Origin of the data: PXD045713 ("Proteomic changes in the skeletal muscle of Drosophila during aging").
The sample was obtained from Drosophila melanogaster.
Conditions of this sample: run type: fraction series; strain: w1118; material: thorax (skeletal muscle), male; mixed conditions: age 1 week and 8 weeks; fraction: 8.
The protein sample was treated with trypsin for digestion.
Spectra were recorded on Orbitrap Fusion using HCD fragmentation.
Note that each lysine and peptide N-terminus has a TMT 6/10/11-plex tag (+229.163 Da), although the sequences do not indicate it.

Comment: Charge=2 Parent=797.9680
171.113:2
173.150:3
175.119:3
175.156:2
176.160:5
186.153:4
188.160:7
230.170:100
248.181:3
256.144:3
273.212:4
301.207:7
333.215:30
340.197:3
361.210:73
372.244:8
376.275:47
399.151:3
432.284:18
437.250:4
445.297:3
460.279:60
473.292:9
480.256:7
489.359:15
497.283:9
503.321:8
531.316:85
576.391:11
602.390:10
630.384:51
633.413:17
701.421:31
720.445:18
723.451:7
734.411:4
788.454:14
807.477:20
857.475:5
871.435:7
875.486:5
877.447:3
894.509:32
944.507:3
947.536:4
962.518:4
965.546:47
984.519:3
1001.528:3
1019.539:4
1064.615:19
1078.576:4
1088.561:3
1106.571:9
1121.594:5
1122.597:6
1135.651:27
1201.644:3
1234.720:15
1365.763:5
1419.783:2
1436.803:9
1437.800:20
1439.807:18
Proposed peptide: MVAVASSSGSLK
Estimated confidence: very high
Modified residues: only the fixed ones | Formula: C63[13C]8H125N15[15N]2O21S | Theoretical neutral mass: 1593.9166 Da | Matched intensity: 82% | Cleavages seen: 11 of 11 | Neutral mass: 1593.921 Da | Residues the ladder does not order: none
What each peak is: 376.275 y1; 489.359 y2; 576.391 y3; 633.413 y4; 720.445 y5; 807.477 y6; 894.509 y7; 965.546 y8; 1064.615 y9; 1135.651 y10; 1234.720 y11; 361.210 b1; 460.279 b2; 531.316 b3; 630.384 b4; 701.421 b5; 788.454 b6; 875.486 b7; 962.518 b8; 1019.539 b9; 1106.571 b10; 947.536 y8-H2O; 857.475 b7-H2O; 944.507 b8-H2O; 1001.528 b9-H2O; 1088.561 b10-H2O; 1201.644 b11-H2O; 333.215 a1; 432.284 a2; 503.321 a3; 602.390 a4; 1078.576 a10; 171.113 internal VA; 230.170 intact tag